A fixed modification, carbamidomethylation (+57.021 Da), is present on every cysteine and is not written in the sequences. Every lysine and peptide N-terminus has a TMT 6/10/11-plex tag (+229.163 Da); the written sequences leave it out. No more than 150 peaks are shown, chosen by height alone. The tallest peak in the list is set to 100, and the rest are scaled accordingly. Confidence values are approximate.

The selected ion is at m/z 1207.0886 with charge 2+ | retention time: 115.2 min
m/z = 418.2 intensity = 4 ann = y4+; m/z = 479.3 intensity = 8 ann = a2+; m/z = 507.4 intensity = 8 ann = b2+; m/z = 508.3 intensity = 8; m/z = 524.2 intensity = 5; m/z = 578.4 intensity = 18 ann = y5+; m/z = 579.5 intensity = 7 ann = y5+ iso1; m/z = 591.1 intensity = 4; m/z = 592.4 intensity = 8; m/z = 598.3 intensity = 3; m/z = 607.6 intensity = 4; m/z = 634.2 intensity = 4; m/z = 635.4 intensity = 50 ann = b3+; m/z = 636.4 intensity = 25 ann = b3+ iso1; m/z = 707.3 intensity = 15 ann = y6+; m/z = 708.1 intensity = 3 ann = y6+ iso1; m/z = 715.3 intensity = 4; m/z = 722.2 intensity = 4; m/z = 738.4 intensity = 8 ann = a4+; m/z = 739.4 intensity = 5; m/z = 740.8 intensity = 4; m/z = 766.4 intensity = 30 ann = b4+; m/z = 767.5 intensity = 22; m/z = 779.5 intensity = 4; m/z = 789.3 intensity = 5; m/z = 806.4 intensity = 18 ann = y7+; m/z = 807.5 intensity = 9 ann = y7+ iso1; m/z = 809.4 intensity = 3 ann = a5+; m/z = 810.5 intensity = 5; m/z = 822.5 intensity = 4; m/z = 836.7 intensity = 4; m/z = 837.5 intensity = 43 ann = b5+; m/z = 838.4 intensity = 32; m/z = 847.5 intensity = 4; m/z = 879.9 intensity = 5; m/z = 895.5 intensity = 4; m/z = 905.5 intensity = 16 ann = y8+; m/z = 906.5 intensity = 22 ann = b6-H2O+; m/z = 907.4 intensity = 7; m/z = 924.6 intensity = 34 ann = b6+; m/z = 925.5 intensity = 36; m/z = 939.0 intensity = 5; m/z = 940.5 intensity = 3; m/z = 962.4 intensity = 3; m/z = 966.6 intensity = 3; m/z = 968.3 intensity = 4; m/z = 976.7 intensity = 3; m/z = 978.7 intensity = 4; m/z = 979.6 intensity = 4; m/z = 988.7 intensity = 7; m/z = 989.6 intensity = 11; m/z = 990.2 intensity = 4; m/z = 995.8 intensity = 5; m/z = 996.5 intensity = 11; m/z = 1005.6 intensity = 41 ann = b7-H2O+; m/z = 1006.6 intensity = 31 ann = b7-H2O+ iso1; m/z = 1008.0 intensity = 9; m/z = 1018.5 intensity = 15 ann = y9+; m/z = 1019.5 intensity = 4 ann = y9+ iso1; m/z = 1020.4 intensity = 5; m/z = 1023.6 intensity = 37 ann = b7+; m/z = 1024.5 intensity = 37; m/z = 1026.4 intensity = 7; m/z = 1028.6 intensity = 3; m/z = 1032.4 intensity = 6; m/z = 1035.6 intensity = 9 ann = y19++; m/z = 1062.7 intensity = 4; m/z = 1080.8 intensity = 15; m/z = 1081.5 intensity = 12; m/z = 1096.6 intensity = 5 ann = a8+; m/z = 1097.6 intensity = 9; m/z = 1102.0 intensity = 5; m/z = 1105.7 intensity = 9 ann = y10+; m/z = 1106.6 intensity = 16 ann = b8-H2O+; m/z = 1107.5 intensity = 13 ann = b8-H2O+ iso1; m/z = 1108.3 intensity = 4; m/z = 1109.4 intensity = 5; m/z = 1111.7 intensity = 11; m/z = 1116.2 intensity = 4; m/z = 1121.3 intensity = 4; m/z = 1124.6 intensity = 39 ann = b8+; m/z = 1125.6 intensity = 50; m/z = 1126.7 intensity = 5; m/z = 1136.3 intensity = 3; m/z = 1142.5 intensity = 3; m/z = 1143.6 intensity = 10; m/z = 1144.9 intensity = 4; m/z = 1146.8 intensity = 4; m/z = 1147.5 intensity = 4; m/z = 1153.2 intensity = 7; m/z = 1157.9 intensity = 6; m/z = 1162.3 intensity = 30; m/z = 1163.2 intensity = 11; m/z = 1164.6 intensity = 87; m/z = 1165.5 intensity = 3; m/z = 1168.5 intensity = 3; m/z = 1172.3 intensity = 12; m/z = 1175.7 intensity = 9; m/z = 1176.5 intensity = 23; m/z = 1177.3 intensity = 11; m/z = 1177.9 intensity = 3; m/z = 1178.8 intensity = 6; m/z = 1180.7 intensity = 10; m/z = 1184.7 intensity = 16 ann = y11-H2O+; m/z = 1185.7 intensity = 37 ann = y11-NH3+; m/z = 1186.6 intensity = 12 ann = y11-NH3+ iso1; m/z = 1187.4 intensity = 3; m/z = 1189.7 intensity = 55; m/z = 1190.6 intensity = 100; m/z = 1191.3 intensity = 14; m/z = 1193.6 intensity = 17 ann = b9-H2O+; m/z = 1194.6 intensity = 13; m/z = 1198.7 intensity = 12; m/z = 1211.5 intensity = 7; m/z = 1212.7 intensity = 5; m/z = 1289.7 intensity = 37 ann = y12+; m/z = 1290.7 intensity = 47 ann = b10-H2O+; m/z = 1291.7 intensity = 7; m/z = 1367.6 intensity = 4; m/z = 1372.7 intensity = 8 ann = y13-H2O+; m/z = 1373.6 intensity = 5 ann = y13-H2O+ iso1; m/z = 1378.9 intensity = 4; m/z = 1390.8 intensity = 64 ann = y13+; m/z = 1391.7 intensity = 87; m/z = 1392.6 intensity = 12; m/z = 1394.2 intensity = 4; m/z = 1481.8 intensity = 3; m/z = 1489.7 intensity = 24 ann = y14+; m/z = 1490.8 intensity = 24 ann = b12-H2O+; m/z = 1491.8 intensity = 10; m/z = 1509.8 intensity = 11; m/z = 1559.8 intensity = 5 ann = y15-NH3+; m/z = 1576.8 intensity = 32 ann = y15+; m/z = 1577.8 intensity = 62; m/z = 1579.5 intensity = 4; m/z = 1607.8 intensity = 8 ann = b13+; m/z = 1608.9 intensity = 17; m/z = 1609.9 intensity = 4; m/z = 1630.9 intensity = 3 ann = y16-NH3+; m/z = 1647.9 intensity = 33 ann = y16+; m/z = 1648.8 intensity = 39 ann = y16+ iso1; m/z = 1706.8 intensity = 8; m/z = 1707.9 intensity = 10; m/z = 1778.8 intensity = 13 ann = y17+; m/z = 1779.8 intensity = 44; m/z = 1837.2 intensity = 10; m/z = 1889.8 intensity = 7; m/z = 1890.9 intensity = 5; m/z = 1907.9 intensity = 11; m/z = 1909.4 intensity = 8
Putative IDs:
1. NYQMASVTSPSLVVECGGER (high, 99%)
Modified residues: only the fixed ones
Theoretical neutral mass: 2412.1616 Da
Error: +0.4 ppm
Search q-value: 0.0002
From protein: Myoferlin (Myof, Q69ZN7)
Location: 1305-1324
Organism: Mus musculus
Neutral mass: 2412.163 Da

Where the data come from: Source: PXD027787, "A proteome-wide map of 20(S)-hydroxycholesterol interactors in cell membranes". Organism: Mus musculus. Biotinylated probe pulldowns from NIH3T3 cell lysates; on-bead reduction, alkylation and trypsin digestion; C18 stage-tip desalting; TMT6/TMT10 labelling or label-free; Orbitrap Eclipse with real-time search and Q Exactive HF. Recorded for this sample: strain: NIH3T3; material: cell lysate; extract: biotinylated 20(S)-hydroxycholesterol probe pulldown; method: TMT6plex labelling, real-time search. Digestion enzyme: trypsin. Ion dissociation was performed by CID. Expect fragment mass errors of up to 0.5 m/z.